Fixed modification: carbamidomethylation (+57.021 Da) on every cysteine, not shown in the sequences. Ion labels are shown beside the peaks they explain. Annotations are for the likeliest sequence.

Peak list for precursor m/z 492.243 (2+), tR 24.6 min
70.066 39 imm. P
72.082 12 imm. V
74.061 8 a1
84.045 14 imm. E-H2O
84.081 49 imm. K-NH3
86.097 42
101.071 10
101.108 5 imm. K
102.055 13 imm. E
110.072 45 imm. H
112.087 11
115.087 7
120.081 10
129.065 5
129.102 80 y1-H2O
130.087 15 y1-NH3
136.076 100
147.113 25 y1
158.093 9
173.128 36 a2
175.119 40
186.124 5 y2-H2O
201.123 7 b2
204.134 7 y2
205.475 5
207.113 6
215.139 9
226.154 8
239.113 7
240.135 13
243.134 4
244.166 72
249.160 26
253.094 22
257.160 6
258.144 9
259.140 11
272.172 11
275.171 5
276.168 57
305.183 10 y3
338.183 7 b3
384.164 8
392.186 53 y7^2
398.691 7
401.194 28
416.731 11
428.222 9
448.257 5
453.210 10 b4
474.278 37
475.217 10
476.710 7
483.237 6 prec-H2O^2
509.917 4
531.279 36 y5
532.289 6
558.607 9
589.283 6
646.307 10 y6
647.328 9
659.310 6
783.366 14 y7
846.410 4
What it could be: {"TVHDPETGK": "99%"}
PTMs: none
Formula: C41H66N12O16
Monoisotopic mass: 982.4720 Da
Matched intensity: 43%
Bonds covered: 6 of 8
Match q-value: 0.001
Measured neutral mass: 982.471 Da
Peptide ends: one end was not made by the enzyme

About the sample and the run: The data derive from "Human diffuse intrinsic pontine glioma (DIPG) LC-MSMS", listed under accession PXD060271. Material from Homo sapiens was analysed. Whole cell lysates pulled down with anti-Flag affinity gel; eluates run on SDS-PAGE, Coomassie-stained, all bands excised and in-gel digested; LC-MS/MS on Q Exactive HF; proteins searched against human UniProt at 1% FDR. Experimental condition: material: cells; extract: anti-Flag immunoprecipitation. Digestion was done with trypsin. The spectra come from Q Exactive HF, and fragmentation was by HCD.